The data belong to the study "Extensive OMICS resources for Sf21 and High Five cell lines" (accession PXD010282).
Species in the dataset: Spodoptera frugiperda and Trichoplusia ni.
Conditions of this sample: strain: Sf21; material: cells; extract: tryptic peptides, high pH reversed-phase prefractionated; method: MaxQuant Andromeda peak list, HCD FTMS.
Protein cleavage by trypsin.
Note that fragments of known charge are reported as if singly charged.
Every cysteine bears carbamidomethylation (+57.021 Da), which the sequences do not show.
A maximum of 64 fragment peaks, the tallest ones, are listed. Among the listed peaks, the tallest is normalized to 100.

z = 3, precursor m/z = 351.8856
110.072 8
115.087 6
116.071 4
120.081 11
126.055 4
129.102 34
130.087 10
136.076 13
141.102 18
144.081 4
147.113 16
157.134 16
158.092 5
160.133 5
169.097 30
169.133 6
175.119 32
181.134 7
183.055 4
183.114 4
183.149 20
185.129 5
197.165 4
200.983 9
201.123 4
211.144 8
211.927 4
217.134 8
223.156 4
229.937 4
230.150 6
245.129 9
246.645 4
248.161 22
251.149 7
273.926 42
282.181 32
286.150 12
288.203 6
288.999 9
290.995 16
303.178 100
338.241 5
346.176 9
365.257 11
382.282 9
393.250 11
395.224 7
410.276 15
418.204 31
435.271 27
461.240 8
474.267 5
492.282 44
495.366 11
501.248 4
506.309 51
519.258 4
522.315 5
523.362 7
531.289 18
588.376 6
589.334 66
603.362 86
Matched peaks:
303.178: y_2
175.119: y_1
282.181: LPA internal
418.204: y_3
531.289: y_4
410.276: b_4
286.150: y_2-NH3
393.250: b_4-NH3
495.366: a_5
382.282: a_4
523.362: b_5
158.092: y_1-NH3
Candidate: KLPALLDQR
Reliability: 0.99
Modifications: none
Theoretical neutral mass: 1052.6342 Da
Mass error: +0.7 ppm
Bond coverage: 5 of 8
Precursor neutral mass: 1052.635 Da